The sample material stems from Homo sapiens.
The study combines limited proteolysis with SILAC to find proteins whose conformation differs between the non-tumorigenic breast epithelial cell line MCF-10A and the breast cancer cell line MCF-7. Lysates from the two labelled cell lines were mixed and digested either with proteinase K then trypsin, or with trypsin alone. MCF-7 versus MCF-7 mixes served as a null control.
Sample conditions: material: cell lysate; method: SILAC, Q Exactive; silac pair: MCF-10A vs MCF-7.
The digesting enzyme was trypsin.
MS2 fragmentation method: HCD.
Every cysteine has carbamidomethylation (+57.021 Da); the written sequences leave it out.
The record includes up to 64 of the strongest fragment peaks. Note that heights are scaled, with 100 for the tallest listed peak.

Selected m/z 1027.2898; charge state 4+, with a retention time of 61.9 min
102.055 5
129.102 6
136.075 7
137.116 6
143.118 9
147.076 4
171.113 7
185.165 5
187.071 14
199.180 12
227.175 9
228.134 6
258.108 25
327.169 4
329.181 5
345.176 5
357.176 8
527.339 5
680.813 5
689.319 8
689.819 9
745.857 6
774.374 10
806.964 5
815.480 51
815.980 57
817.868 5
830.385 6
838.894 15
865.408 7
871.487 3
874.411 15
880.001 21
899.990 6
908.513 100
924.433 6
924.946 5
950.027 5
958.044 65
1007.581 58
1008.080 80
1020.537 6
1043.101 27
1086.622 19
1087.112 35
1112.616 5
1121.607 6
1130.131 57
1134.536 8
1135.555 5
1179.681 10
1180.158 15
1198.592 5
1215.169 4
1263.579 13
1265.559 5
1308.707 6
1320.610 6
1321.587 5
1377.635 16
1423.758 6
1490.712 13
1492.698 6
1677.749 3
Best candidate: ILTVEDHYYEGGIGEAVSSAVVGEPGITVTHLAVNRVPR as its M+1 isotope
Assignment confidence: probable
Formula: C182H290N50O58; From protein: Transketolase (TKT, P29401); Protein's organism: Homo sapiens; Order taken from the database: T3-Y9, P25-N35, R36-R39
Assignments:
| m/z | ion |
|---|---|
| 908.513 | y17 2+ |
| 1008.080 | y19 2+ isotope |
| 958.044 | y18 2+ |
| 1007.581 | y19 2+ |
| 1130.131 | y22 2+ |
| 815.980 | y15 2+ isotope |
| 815.480 | y15 2+ |
| 1043.101 | y20 2+ |
| 258.108 | int(GEA) |
| 880.001 | y16 2+ |
| 1086.622 | y21 2+ |
| 1377.635 | b12 |
| 838.894 | b15 2+ |
| 874.411 | b16 2+ |
| 187.071 | int(EG) |
| 1263.579 | b10 |
| 1490.712 | b13 |
| 199.180 | a2 |
| 774.374 | b14 2+ |
| 227.175 | b2 |
| 689.819 | b12 2+ isotope |
| 143.118 | int(GI-CO) |
| 689.319 | b12 2+ |
| 1134.536 | b9 |
| 357.176 | int(EGGI) |
| 136.075 | imm Y |
| 865.408 | b16-H2O 2+ |
| 171.113 | int(GI) |
| 1121.607 | y22-NH3 2+ |
| 228.134 | int(GGI) |
| 1320.610 | b11 |
| 899.990 | y17-NH3 2+ |
| 745.857 | b13 2+ |
| 527.339 | y4 |
| 102.055 | imm E |
| 345.176 | int(AVSS) |
| 806.964 | y15-NH3 2+ |
| 1215.169 | y24 2+ |
| 871.487 | y16-NH3 2+ |